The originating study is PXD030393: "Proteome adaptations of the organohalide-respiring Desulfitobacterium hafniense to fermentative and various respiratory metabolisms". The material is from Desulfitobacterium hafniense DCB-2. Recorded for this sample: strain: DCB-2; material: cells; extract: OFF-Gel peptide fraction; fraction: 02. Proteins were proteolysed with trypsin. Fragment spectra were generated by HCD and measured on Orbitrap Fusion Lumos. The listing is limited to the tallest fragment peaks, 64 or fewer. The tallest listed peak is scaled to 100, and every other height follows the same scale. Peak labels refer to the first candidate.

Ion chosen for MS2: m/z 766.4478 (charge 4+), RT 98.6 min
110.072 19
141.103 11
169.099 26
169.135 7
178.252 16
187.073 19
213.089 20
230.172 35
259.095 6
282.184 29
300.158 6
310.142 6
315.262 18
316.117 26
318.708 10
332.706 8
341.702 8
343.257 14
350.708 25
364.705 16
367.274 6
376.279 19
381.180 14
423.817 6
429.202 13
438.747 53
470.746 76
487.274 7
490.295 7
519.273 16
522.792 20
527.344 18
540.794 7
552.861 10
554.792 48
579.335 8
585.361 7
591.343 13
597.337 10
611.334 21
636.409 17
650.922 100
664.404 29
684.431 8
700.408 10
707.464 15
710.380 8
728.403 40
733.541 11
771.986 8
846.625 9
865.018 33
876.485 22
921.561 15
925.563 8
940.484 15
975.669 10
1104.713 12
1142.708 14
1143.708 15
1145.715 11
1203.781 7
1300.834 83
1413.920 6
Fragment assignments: [(110.07, "immonium H"), (141.10, "internal PA-CO"), (169.10, "internal PA"), (187.07, "internal GE"), (213.09, "internal PD"), (230.17, "tag ion"), (259.10, "internal EE"), (282.18, "internal PAL"), (300.16, "internal IGE"), (310.14, "internal PDP"), (315.26, "a1+"), (316.12, "internal GEE"), (343.26, "b1+"), (364.71, "b4++"), (367.27, "y2++"), (376.28, "y1+"), (381.18, "internal PDPA"), (423.82, "y3++"), (429.20, "internal IGEE"), (470.75, "b6++"), (490.30, "b2+"), (519.27, "b7++"), (527.34, "b3-CH4SO+"), (552.86, "y5++"), (554.79, "b8++"), (591.34, "b3+"), (611.33, "b9++"), (650.92, "y7++"), (664.40, "b4-CH4SO+"), (700.41, "a4+"), (707.46, "y8++"), (728.40, "b4+"), (733.54, "y2+"), (771.99, "y9++"), (846.63, "y3+"), (865.02, "y11++"), (876.49, "b6-CH4SO+"), (921.56, "y12++"), (925.56, "internal PVEELK(+229.16)"), (940.48, "b6+"), (975.67, "y4+"), (1104.71, "y5+"), (1203.78, "y6+"), (1300.83, "y7+"), (1413.92, "y8+")]
Best match: (+229.16)-IM(+15.99)THPDPALIGEEIPVEELK(+229.16)K(+229.16)
Posterior probability: 99%
Mods: a TMT 6/10/11-plex tag on the N-terminus, oxidation on M2, a TMT 6/10/11-plex tag on K20 and a TMT 6/10/11-plex tag on K21; Molecular formula: C130[13C]12H235N28[15N]3O40S; Mass error: +9.1 ppm; Cleavages seen: 18 of 20; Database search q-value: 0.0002; From protein: Methyl-accepting chemotaxis sensory transducer with Cache sensor (Dhaf_1328, B8G266); Neutral mass: 3061.762 Da